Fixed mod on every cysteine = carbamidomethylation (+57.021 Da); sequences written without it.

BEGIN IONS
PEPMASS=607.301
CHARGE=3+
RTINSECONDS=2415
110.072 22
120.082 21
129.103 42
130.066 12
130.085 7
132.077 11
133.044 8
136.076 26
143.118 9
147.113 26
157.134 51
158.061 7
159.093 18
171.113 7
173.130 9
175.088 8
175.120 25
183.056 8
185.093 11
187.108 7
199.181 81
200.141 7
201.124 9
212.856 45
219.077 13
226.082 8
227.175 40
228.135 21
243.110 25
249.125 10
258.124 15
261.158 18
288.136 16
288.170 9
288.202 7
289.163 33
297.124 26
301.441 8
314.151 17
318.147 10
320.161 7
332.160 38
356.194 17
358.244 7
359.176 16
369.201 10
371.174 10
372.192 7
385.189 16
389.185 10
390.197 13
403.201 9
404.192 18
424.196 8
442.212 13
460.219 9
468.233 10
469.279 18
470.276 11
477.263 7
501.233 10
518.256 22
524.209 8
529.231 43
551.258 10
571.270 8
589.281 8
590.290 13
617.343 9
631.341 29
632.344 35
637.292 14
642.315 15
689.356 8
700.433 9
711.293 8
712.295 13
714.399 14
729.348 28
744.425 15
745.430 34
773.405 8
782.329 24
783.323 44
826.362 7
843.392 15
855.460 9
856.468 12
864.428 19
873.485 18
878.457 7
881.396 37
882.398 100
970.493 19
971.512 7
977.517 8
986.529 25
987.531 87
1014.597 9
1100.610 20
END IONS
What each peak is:
ion	m/z
y1 +R	175.120
y3 +GH	369.201
y4 +C	529.231
y5 +I	642.315
y6 +S	729.348
y7 +N	843.392
b5	524.209
b6 +I	637.292
b8 +IN	864.428
b9 +I	977.517
y7-NH3	826.362
b8-NH3²⁺	424.196
a2	187.108
immonium H	110.072
immonium C(cam)	133.044
Likeliest peptide: VDDGHIININSICGHR
Confidence: probable, 90%
Elemental formula: C75H122N26O25S | Calculated mass: 1818.8795 Da | Share of listed intensity explained: 13% | Protein's organism: Danio rerio | Stretches of unproven order: V1-H5, I7-N8, G14-H15

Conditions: The analysed material came from Danio rerio. Peptides were produced with trypsin as the protease. Spectra from Q Exactive HF, fragmentation method HCD.